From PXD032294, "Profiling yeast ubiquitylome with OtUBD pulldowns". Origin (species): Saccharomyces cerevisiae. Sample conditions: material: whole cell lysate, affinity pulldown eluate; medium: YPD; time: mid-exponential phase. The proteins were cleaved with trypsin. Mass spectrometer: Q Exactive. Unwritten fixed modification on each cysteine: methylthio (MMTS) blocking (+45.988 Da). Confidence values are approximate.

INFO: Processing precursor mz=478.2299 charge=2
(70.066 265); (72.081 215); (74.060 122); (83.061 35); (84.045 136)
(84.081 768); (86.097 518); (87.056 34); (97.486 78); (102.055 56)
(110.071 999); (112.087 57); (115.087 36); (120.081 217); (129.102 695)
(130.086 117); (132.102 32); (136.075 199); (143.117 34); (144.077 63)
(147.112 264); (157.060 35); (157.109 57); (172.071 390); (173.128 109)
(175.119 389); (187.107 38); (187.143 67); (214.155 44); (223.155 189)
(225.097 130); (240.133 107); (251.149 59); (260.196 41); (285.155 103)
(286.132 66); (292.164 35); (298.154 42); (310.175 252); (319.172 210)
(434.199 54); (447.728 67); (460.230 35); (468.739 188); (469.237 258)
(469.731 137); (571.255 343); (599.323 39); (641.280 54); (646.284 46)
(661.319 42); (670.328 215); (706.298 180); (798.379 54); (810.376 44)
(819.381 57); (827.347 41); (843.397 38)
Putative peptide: KWESDYK
Match probability: 0.90
Alternatives: nothing close
Modifications: none; Precursor mass error: +0.6 ppm; Explained intensity: 29%; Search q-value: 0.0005; Taxon: Saccharomyces cerevisiae; Observed mass: 954.445 Da
Identified fragments:
84.045: Imm-E-18
84.081: Imm-K-17
102.055: Imm-E
129.102: y1-18
130.086: y1-17
136.075: Imm-Y
147.112: y1
292.164: y2-18
298.154: b2-17
310.175: y2
641.280: y5
646.284: b5
827.347: y6